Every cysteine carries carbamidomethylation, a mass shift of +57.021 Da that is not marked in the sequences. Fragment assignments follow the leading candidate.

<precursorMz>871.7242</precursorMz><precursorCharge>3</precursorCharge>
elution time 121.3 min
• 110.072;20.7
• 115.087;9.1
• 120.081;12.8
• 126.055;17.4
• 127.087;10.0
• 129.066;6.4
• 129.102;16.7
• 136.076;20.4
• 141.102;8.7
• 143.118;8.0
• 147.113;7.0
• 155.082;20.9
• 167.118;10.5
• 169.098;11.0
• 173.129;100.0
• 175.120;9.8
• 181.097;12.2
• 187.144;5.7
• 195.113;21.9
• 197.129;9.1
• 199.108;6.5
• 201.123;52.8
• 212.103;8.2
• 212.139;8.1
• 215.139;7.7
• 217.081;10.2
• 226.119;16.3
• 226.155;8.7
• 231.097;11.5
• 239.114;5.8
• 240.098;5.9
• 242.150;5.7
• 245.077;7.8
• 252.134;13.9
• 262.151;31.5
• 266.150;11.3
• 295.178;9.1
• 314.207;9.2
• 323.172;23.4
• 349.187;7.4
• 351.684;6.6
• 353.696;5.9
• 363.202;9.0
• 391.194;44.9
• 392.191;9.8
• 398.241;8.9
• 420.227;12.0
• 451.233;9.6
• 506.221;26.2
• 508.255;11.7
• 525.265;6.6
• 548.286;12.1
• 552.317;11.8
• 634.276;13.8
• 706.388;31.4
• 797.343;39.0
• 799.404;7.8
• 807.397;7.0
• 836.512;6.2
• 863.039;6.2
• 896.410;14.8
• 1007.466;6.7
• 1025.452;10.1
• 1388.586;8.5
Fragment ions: 175.120 [y1] | 262.151 [y2] | 391.194 [y3] | 506.221 [y4] | 634.276 [y5] | 797.343 [y6] | 896.410 [y7] | 1025.452 [y8] | 1388.586 [y11] | 201.123 [b2] | 314.207 [b3] | 173.129 [a2] | 129.066 [internal AG] | 187.144 [internal LT-CO] | 197.129 [internal LT-H2O] | 215.139 [internal LT] | 217.081 [internal TD] | 231.097 [internal TE] | 239.114 [internal HT] | 245.077 [internal DE] | 110.072 [Imm-H] | 120.081 [Imm-F] | 136.076 [Imm-Y]
Proposed sequence: SLLTEADAGHTEFTDEVYQN[Deamidated]ESR
ID confidence: confident
Molecular formula: C110H165N29O45 | Precursor mass error: -0.3 ppm | Share of listed intensity explained: 52% | Bonds covered: 11 of 22 | Protein: Myoferlin (MYOF, Q9NZM1) | Protein's organism: Homo sapiens | Neutral mass: 2612.151 Da | Order taken from the database: S1-L2, T4-E12, F13-D15

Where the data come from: In terms of species, the sample is from Homo sapiens. Cell fractionation into secreted, cytoplasmic and nuclear proteins; bottom-up digestion; data-dependent LC-MS/MS on a Q Exactive Orbitrap; MaxQuant identification and label-free quantification. Sample conditions: strain: primary human umbilical vein endothelial cells (HUVEC); material: cells; extract: nuclear protein fraction; treatment: untreated control; method: Q Exactive, data-dependent label-free. Digestion was done with trypsin. The data were collected using HCD fragmentation.